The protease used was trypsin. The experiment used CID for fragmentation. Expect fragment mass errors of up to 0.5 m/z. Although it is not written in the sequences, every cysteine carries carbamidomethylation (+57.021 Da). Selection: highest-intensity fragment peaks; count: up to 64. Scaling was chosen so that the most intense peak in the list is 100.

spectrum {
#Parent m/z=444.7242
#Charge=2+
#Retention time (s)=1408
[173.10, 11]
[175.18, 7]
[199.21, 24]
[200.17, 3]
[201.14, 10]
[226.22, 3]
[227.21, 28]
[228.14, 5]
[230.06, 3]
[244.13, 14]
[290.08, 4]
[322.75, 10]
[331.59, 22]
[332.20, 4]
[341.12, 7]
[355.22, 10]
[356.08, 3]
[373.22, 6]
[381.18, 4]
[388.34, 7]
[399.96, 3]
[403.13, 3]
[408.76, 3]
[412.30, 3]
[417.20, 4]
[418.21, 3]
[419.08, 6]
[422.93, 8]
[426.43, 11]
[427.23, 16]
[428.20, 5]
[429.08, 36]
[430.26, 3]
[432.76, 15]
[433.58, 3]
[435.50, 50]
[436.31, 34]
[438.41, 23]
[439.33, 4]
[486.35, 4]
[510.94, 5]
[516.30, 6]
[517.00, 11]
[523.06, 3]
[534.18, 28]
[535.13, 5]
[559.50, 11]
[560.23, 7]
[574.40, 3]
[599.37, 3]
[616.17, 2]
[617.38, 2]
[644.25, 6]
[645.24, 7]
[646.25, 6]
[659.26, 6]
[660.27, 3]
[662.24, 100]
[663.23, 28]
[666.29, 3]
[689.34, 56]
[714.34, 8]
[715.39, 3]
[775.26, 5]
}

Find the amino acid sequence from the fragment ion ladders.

Precursor at m/z 444.7242 and 2+, hence neutral mass 887.434 Da.

Reading the y ions from the C-terminus, with water plus a proton (19.018) as the start:
y1 175.18: +156.16 = R
y2 290.08: +114.90 = D
y3 419.08: +129.00 = E
y4 534.18: +115.10 = D
y5 662.24: +128.06 = K/Q
y6 775.26: +113.02 = L/I
Subtracting the last y ion from MH+: 113.18 = L/I

Take a proton (1.007) as the start and read the b series from the N-terminus:
b2 227.21: +226.20 = possibly E + P, or L/I + L/I
b3 355.22: +128.01 = K/Q
b5 599.37: +244.15 = possibly D + E, or F + P, or L/I + M, or M(+15.99) + P
b6 714.34: +114.97 = D
Taking water and the last b ion from MH+ leaves 156.09 = R

With a calculated mass of 887.435 Da, LLQDEDR is the matched peptide. The masses do not tell L from I or K from Q, so that choice is not read from the ladders.

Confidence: very high
Identified fragments:
175.18 y1
199.21 a2
227.21 b2
290.08 y2
322.75 y5-H2O++
331.59 y5++
355.22 b3
356.08 b3 isotope
419.08 y3
435.50 precursor-H2O++
534.18 y4
535.13 y4 isotope
599.37 b5
644.25 y5-H2O
645.24 y5-NH3
662.24 y5
663.23 y5 isotope
714.34 b6
715.39 b6 isotope
775.26 y6